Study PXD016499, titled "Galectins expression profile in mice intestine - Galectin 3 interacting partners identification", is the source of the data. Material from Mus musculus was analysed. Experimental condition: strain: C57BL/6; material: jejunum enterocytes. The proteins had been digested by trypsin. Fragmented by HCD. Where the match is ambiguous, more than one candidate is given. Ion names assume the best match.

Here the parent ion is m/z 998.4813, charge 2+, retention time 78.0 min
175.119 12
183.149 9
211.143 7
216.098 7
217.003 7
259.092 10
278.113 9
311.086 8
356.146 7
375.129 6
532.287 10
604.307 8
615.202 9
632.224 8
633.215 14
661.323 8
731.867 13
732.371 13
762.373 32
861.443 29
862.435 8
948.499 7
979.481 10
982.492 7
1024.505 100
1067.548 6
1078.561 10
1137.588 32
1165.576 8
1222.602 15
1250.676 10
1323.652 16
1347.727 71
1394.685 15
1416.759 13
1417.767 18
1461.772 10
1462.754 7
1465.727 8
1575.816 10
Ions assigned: 175.119 y1 +R | 604.307 y5 | 979.481 y8 +FDI | 1078.561 y9 +V | 1165.576 y10 +S | 1222.602 y11 +G | 1323.652 y12 +T | 1394.685 y13 +A | 1465.727 y14 +A | 216.098 b3 +TGG
Peptide: TGGVDTAATGSVFDISNLDR (confidence 99%)
Modified residues: none
Chemical formula: C83H134N24O33
Intensity explained: 18%
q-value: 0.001
Precursor neutral mass: 1994.948 Da
Residues whose order the peaks leave open: T1-G3, V4-T6, F13-I15, S16-D19